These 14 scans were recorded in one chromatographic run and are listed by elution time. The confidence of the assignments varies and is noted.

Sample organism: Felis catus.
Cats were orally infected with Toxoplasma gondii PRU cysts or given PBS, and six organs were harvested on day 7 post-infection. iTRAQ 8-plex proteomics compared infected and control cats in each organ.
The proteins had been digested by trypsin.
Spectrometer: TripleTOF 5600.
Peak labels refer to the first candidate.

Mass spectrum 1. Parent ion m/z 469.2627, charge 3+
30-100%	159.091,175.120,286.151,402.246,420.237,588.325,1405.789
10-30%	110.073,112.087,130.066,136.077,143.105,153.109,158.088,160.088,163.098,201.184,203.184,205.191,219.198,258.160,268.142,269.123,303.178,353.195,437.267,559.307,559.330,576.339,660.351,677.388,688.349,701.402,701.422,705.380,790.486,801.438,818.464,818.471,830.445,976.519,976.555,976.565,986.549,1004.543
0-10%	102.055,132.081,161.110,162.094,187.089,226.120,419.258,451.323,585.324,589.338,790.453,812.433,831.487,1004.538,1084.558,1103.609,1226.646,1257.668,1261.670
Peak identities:
102.055 immonium E
110.073 immonium H
112.087 immonium R-NH3
136.077 immonium Y
175.120 y1
286.151 y4-NH3++
353.195 b3++
559.307 b2-NH3
576.339 b2
588.325 y4
677.388 a3
688.349 b3-NH3
701.402 y5
705.380 b3
801.438 b4-NH3
812.433 y6-H2O
818.464 b4
830.445 y6
1405.789 precursor
Suggested sequence: [iTRAQ8plex]-RDELHYLR
P(correct): 55%
Alternatives: n/a

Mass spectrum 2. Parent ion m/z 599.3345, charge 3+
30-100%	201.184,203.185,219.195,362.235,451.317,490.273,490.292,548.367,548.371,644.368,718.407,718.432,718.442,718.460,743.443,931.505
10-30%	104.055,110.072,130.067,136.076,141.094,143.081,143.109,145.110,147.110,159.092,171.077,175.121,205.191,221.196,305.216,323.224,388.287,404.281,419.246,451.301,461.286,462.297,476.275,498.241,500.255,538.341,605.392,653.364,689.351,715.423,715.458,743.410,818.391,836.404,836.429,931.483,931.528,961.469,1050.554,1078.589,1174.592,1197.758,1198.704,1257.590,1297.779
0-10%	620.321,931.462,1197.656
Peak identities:
104.055 immonium M
305.216 tag ion
362.235 b1
451.317 y1
462.297 a2
490.292 b2
548.371 y2
605.392 y3
644.368 b4
718.442 y4
743.443 b5
931.505 b7
1174.592 b9-NH3
Suggested sequence: [iTRAQ8plex]-GQPGVMGFP[Oxidation]GPK[iTRAQ8plex]
P(correct): 85%
Alternatives: n/a
Chemical formula: C67[13C]14H130N20[15N]2O21S
Matched intensity: 33%

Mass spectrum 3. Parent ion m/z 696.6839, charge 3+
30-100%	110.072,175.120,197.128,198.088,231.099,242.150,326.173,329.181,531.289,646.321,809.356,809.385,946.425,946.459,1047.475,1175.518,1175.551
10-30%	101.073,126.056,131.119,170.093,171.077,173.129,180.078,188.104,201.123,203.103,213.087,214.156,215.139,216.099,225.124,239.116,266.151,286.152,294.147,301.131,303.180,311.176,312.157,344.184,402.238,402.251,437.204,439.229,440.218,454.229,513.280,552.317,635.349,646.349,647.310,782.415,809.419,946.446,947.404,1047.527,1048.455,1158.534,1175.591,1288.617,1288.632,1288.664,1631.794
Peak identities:
101.073 immonium Q
175.120 y1
266.151 y4++
286.152 y2-NH3
303.180 y2
402.251 y3
513.280 y4-H2O
531.289 y4
635.349 b3
946.459 y8-NH3
1175.591 y10-H2O
Suggested sequence: [iTRAQ8plex]-AQMPYTEATIM[Oxidation]EVQR
P(correct): 30%
Alternatives: [iTRAQ8plex]-AQM[Oxidation]PYTEATIMEVQR - 15%
Too few site-determining ions to place the modification firmly.

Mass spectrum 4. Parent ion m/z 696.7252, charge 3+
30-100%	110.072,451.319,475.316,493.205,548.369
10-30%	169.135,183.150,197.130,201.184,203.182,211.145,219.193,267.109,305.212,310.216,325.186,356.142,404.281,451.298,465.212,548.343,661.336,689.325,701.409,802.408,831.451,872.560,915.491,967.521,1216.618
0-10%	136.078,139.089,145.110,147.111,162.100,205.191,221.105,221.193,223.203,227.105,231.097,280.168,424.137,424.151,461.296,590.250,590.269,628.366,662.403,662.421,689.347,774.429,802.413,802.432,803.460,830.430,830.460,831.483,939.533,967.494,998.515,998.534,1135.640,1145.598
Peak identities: -
Suggested sequence: unassigned

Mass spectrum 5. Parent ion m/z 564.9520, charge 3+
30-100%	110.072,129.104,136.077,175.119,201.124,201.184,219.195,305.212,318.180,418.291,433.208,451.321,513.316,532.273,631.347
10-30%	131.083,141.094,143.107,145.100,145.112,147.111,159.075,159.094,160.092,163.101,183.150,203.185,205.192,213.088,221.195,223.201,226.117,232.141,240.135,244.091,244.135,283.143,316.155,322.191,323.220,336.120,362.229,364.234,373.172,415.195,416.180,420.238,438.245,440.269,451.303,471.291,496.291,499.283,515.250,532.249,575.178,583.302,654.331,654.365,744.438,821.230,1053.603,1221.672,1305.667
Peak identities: -
Suggested sequence: unknown

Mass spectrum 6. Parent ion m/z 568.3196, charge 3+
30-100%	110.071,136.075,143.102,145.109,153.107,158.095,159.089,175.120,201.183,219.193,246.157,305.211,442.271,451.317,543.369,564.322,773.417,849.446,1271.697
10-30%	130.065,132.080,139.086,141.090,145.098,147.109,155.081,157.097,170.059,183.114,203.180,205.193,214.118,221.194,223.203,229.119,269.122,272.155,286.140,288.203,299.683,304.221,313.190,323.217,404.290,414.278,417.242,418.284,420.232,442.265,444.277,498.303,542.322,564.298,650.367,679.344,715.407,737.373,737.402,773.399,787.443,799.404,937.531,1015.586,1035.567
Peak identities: -
Suggested sequence: no peptide assigned

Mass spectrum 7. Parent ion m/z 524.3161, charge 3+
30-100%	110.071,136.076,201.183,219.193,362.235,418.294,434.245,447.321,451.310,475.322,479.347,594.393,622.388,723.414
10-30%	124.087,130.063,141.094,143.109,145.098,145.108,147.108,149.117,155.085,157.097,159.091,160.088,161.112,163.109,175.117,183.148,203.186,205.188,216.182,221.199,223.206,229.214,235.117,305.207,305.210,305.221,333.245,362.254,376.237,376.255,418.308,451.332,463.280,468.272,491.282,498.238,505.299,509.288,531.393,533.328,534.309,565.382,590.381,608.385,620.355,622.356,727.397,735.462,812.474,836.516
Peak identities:
136.076 immonium Y
362.235 b1
447.321 a2
451.310 y1
475.322 b2
491.282 y6-H2O++
622.388 y3
735.462 y4
836.516 y5
Suggested sequence: [iTRAQ8plex]-GIPYTLNGK[iTRAQ8plex]
P(correct): 75%
Alternatives: n/a

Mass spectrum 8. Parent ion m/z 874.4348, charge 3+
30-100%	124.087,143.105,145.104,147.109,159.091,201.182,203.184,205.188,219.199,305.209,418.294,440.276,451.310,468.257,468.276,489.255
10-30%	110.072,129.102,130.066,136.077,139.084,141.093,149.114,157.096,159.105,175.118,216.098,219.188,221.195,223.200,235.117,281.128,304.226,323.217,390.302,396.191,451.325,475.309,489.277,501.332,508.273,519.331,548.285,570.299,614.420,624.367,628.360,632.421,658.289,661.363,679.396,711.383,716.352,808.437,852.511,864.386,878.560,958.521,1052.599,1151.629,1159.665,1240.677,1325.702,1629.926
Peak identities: -
Suggested sequence: unassigned

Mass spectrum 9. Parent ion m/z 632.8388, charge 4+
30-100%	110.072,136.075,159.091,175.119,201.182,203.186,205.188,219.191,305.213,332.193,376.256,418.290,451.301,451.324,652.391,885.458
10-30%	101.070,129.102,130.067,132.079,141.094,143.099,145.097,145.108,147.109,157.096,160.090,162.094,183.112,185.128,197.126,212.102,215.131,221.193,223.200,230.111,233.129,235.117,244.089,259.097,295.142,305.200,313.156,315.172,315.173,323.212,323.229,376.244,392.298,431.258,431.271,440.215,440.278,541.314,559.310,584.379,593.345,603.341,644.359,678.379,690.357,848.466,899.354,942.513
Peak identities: -
Suggested sequence: none found

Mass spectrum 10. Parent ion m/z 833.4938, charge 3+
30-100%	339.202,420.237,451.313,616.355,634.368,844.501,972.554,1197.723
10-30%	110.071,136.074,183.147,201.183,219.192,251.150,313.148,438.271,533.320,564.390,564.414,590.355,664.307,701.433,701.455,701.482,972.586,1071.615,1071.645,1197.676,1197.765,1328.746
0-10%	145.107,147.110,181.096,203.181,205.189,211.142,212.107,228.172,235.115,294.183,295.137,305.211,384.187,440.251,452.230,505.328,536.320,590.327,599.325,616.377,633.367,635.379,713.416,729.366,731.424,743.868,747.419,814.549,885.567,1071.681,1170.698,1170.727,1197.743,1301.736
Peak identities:
110.071 immonium H
183.147 int PL-CO
211.142 int PL
251.150 int LH
295.137 int PNT-H2O
305.211 tag ion
313.148 int PNT
339.202 int PLQ
384.187 int PNTA
420.237 b1
438.271 int PLQV
451.313 y1
505.328 a2
533.320 b2
564.390 y2
590.355 y8-H2O++
616.355 b3-H2O
634.368 b3
701.455 y3
713.416 b4-H2O
731.424 b4
814.549 y4
844.501 b5
885.567 y5
972.554 b6
1071.645 b7
1170.698 b8
1197.723 y8
1301.736 b9
1328.746 y9
Suggested sequence: [iTRAQ8plex]-DITPLQVVMPNTALHLK[iTRAQ8plex]
P(correct): 99%
Alternatives: n/a
Chemical formula: C99[13C]14H192N28[15N]2O30S
Matched intensity: 66%
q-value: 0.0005

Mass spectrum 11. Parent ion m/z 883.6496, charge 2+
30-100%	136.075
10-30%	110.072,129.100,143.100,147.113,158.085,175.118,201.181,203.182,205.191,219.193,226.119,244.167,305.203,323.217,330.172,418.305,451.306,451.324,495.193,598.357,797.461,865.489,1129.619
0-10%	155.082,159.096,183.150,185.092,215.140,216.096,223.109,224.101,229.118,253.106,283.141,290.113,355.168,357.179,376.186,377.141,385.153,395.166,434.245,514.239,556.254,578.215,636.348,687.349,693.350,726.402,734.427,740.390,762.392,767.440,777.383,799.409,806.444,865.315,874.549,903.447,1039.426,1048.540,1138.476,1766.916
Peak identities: -
Suggested sequence: no peptide assigned

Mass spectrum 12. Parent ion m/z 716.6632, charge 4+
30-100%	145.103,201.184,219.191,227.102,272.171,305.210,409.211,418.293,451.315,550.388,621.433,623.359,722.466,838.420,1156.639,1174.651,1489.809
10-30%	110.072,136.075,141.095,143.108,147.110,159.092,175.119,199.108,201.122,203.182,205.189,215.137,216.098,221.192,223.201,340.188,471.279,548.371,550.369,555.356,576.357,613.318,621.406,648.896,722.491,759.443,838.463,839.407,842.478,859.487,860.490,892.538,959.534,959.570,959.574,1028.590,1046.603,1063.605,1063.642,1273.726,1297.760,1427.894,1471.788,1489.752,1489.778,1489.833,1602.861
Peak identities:
110.072 immonium H
305.210 tag ion
340.188 int IPE
418.293 b1
451.315 y1
471.279 b6-H2O++
550.388 y2
555.356 b2
621.433 y3
722.466 y4
759.443 b4
842.478 b5-H2O
860.490 b5
959.570 b6
1028.590 b7-H2O
1046.603 b7
1156.639 b8-H2O
1174.651 b8
1273.726 b9
1471.788 b11-H2O
1489.809 b11
1602.861 b12
Suggested sequence: [iTRAQ8plex]-IHGFTVSQVTDIPELSLTAVK[iTRAQ8plex]
P(correct): 99%
Alternatives: n/a
Chemical formula: C116[13C]14H215N31[15N]2O38
Matched intensity: 42%
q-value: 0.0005

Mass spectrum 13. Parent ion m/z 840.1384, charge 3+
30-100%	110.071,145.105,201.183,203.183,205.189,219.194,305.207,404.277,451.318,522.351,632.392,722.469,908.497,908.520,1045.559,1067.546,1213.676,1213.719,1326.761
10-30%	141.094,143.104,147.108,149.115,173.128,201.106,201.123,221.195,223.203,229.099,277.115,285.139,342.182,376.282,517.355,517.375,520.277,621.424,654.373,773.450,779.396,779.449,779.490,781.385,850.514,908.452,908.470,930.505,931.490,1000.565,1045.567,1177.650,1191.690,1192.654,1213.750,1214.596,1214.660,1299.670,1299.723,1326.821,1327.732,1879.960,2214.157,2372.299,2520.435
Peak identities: -
Suggested sequence: not identified

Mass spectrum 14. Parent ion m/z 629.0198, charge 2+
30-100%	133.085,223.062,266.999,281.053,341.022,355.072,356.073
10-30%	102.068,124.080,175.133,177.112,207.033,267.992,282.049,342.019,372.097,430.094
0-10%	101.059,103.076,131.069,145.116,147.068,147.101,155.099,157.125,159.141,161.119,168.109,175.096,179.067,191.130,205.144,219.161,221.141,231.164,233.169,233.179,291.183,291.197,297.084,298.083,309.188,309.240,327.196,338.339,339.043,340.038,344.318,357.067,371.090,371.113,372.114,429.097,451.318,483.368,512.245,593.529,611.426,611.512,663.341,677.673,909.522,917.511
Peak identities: -
Suggested sequence: unassigned